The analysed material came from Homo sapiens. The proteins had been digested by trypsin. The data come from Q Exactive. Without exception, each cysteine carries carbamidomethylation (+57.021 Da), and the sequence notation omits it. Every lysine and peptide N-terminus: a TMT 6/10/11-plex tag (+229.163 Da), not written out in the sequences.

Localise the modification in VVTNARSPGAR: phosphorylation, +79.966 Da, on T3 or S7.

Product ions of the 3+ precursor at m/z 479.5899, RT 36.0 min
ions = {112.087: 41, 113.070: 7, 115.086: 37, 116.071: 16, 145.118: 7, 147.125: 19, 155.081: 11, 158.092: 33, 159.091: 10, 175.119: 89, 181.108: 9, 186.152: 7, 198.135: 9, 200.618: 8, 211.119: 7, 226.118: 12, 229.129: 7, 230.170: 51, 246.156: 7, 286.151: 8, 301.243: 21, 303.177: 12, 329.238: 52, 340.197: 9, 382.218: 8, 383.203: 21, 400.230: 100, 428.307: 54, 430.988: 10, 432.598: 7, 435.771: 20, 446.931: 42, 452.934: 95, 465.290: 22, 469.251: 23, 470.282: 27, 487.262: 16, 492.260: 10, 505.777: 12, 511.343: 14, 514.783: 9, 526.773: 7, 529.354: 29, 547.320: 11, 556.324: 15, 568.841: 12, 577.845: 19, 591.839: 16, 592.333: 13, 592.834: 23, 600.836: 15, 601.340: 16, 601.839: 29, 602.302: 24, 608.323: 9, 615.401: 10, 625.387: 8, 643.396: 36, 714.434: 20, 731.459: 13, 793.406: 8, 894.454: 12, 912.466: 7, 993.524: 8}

Answer: S7 (VVTNARS[Phospho]PGAR). Putting the modification on S7 matches b3 at 529.354, b4 at 643.396 and b5 at 714.434; putting it on T3 does not.

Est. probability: 0.99
What each peak is: [(112.087, "immonium R-17"), (155.081, "int. PG"), (158.092, "y1-17"), (175.119, "y1"), (200.618, "y4^2+"), (226.118, "int. PGA"), (229.129, "y2-17"), (230.170, "whole tag"), (246.156, "y2"), (286.151, "y3-17"), (301.243, "a1"), (303.177, "y3"), (329.238, "b1"), (382.218, "y4-18"), (383.203, "y4-17"), (400.230, "y4"), (428.307, "b2"), (435.771, "b6^2+"), (446.931, "p-98^3+"), (469.251, "y5-98"), (470.282, "b7-98^2+"), (505.777, "y10-98^2+"), (511.343, "b3-18"), (529.354, "b3"), (547.320, "b9-98^2+"), (615.401, "a4"), (625.387, "b4-18"), (643.396, "b4"), (714.434, "b5")]